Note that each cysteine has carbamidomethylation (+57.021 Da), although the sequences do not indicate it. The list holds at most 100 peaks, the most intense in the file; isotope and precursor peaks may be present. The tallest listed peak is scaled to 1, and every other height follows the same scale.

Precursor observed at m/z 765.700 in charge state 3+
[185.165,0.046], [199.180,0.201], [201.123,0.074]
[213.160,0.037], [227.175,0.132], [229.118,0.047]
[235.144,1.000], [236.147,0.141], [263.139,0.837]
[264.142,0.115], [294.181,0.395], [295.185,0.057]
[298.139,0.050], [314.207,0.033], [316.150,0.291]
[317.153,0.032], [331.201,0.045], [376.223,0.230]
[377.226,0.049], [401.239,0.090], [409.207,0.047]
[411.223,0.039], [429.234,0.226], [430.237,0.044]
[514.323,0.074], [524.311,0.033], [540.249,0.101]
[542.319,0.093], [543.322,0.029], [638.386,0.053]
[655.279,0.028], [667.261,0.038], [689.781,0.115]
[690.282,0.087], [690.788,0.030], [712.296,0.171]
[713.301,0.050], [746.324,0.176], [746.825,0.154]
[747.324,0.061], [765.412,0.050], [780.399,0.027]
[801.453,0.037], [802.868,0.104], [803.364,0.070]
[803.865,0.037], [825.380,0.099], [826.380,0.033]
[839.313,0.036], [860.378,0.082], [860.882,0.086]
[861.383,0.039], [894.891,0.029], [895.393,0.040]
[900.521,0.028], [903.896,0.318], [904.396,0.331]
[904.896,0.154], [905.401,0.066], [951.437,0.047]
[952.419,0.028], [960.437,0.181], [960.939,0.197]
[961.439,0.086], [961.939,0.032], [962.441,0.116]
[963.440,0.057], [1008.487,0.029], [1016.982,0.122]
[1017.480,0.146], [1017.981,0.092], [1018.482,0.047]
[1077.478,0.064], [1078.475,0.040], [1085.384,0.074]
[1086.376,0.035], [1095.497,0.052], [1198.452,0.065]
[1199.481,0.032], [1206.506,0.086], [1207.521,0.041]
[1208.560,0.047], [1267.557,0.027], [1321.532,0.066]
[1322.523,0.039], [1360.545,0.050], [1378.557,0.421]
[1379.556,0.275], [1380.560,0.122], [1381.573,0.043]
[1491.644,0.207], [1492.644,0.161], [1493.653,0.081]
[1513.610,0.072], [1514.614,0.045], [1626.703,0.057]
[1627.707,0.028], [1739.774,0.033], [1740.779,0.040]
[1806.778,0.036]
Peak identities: y2 294.181; y3 409.207; y4 540.249; y5 655.279; y6 712.296; y7 825.380; y8 962.441; y10 1206.506; y11 1321.532; y12 1378.557; y12++ 689.781; y13 1491.644; y13++ 746.324; y14++ 802.868; y15++ 860.378; y16 1806.778; y16++ 903.896; y17++ 960.437; y18++ 1016.982; b2 263.139; b3 376.223; y12-H2O 1360.545; y16-H2O++ 894.891; y17-H2O++ 951.437; a2 235.144; VI-CO internal 185.165; IL-CO internal 199.180; LS internal 201.123; VI internal 213.160; IL internal 227.175; DI internal 229.118; LSD-H2O internal 298.139; ILS internal 314.207; LSD internal 316.150; ILSD internal 429.234; a2 13C 236.147; b2 13C 264.142; y2 13C 295.185; LSD internal 13C 317.153; b3 13C 377.226; ILSD internal 13C 430.237; y12++ 13C 690.282; y12++ 13C2 690.788; y6 13C 713.301; y13++ 13C 746.825; y13++ 13C2 747.324; y14++ 13C 803.364; y14++ 13C2 803.865; y7 13C 826.380; y15++ 13C 860.882; y15++ 13C2 861.383; y16-H2O++ 13C 895.393; y16++ 13C 904.396; y16++ 13C2 904.896; y16++ 13C3 905.401; y17++ 13C 960.939; y17++ 13C2 961.439; y17++ 13C3 961.939; y8 13C 963.440; y18++ 13C 1017.480; y18++ 13C2 1017.981; y18++ 13C3 1018.482; y12 13C 1379.556; y12 13C2 1380.560; y12 13C3 1381.573; y13 13C 1492.644; y13 13C2 1493.653
First choice: YVILSDILGDEDHLGDMDFK (confidence 99%)
Molecular formula: C102H155N23O35S
Theoretical neutral mass: 2294.0777 Da
Bond coverage: 16 of 19
Protein: Polyribonucleotide nucleotidyltransferase (pnp, O66593)
Observed mass: 2294.078 Da
Order taken from the database: Y1-V2, E11-D12, F19-K20

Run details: The sample originates from Aquifex aeolicus. Conditions of this sample: strain: VF5; material: cells; medium: SME mineral medium with H2/CO2 and thiosulfate; time: late exponential phase; extract: soluble fraction. The digest was prepared with trypsin. Fragmentation: HCD; instrument: Q Exactive.